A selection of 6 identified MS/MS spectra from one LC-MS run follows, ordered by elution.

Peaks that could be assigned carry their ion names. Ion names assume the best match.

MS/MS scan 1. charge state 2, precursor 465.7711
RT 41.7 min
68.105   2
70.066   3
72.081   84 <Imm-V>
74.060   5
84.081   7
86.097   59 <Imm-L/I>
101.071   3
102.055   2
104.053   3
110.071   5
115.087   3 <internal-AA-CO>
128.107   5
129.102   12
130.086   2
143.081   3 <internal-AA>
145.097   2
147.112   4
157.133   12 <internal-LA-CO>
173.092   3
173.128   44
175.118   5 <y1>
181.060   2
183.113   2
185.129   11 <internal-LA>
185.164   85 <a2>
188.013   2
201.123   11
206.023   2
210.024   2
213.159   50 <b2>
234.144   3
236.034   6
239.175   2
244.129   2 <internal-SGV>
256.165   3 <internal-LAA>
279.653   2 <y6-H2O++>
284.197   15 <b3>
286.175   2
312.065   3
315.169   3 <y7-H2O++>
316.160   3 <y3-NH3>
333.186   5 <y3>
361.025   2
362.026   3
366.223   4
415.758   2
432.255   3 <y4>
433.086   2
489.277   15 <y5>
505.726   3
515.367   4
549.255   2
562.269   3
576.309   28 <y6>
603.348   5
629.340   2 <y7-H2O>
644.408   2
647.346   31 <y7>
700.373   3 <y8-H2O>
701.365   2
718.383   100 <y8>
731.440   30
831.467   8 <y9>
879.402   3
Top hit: VLAASGVASR, high
Residues the ladder does not order: A8-S9

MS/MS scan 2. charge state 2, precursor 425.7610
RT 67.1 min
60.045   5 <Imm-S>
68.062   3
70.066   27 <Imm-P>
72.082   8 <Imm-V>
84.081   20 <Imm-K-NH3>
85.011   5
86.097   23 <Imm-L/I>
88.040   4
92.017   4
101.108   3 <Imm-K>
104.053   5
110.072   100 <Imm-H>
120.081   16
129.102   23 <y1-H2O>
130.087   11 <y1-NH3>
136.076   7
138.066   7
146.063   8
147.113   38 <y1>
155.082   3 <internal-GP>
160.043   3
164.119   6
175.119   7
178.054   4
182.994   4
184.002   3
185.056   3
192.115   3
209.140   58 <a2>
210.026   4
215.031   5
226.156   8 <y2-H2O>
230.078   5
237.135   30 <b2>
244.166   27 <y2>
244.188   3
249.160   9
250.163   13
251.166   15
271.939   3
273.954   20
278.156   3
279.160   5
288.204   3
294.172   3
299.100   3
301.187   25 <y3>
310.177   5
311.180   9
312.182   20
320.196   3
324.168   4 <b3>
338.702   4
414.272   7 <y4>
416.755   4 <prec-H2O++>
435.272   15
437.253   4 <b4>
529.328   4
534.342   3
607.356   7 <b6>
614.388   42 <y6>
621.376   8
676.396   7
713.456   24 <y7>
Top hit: HVSLLGPK, high
Residues the ladder does not order: none

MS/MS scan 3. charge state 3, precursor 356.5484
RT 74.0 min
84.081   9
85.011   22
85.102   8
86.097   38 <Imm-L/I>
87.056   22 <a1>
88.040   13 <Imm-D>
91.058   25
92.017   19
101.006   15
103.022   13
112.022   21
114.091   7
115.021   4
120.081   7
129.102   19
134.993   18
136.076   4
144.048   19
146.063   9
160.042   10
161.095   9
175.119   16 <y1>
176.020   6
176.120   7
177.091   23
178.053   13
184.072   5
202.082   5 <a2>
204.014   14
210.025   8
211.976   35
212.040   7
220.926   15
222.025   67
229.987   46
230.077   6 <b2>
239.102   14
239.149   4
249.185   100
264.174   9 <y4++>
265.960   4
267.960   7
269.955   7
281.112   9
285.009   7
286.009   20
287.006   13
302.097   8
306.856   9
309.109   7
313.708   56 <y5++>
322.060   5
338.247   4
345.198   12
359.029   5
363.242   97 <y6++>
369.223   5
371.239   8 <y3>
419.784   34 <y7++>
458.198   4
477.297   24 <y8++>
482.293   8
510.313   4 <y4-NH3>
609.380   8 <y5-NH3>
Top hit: NDLVVRPVR, high
Residues the ladder does not order: P7-V8

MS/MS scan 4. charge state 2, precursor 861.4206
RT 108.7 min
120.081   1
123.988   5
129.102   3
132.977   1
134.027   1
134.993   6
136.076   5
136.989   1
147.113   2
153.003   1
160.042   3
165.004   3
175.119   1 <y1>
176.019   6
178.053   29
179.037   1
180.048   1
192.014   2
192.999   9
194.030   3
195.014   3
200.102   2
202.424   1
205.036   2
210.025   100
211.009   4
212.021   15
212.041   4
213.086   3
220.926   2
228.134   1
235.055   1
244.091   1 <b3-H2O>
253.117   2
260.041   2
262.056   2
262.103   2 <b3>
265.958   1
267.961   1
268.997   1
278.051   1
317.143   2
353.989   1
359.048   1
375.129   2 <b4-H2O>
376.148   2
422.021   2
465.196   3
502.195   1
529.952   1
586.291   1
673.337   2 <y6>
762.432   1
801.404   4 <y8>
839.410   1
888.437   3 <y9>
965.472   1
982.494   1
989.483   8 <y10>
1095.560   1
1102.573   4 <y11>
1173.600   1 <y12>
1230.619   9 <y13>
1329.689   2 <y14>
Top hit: SSSMVGAITSGAGPLAC(cam)R, fairly high
Residues the ladder does not order: G11-A12, G13-C17

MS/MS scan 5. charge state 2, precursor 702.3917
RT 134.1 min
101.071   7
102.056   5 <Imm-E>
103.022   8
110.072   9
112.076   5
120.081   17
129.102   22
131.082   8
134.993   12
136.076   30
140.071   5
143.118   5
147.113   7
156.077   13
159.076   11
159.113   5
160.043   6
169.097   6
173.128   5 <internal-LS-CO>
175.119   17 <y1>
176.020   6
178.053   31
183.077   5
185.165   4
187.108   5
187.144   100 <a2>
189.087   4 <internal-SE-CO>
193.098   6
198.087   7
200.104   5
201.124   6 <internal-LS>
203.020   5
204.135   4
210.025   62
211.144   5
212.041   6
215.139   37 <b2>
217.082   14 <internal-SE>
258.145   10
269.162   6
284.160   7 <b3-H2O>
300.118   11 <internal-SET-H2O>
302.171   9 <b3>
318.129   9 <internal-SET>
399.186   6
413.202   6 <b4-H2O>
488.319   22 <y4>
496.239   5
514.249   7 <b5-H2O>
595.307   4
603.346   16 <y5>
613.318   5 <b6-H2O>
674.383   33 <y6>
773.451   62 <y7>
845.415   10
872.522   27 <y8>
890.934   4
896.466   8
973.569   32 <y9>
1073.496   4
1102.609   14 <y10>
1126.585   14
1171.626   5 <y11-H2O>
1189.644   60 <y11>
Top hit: TLSETVVADSLLR, high
Residues the ladder does not order: T1-L2, S10-L12

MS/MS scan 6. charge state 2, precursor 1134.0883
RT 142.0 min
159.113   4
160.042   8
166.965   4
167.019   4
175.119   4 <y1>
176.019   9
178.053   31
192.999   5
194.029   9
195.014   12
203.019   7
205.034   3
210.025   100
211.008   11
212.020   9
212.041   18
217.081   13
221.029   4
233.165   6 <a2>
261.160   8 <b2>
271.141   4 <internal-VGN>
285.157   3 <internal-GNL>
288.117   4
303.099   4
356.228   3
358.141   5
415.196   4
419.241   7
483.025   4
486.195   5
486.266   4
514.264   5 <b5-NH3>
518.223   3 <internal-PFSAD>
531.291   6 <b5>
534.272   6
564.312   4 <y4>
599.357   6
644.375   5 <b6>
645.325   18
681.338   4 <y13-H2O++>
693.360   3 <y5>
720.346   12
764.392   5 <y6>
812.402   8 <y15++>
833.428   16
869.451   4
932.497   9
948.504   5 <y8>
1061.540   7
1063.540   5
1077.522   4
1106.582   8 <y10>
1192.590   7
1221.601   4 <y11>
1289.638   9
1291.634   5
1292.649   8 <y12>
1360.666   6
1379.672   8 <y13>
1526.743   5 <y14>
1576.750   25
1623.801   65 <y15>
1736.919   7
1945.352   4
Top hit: IFVGNLPFSADSAALAELFER, high
Residues the ladder does not order: I1-F2, V3-N5, S12-A13, A14-L15, L18-E20

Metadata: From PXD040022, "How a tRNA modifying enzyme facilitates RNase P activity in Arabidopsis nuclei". In terms of species, the sample is from Nicotiana benthamiana. Sample conditions: material: leaves; extract: immunoprecipitation. Proteins were subjected to digestion with trypsin. Run on Q Exactive.